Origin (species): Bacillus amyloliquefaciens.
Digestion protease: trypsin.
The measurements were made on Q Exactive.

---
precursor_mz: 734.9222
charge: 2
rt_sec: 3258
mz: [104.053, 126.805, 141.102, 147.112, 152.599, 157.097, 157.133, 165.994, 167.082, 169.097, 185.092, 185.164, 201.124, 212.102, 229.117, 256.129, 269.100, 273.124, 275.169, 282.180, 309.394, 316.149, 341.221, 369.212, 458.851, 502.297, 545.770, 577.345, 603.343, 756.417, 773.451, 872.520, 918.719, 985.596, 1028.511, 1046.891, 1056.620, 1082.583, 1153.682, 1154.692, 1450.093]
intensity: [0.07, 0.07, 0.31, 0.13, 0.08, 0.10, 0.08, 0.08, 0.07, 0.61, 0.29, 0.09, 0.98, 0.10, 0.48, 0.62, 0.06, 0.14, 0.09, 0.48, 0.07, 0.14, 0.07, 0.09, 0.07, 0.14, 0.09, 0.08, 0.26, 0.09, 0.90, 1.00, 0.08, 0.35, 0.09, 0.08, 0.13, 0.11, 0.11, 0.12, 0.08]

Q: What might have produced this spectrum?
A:
1. DISPAIVGITNLQK [very high, 99%]

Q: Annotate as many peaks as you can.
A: y1 at 147.112; y2 at 275.169; y4 at 502.297; y5 at 603.343; y7 at 773.451; y8 at 872.520; y9 at 985.596; y11 at 1153.682; y11 2+ at 577.345; b2 at 229.117; b3 at 316.149; y7-NH3 at 756.417; a2 at 201.124; int(PA-CO) at 141.102; int(VG) at 157.097; int(SP-H2O) at 167.082; int(PA) at 169.097; int(SP) at 185.092; int(SPA) at 256.129; int(PAI) at 282.180; int(ISPA) at 369.212; y11 isotope at 1154.692

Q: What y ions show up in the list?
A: y1, y2, y4, y5, y7, y8, y9 and y11.

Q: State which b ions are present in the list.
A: b2 and b3.

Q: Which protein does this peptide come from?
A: Serine protease (BKP66_02980, A0AAP7TCV4), residues 118 to 131 (shared; other genes: 1).

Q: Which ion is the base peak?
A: m/z 872.520 represents y8, namely the last 8 residues (VGITNLQK), charge 1+.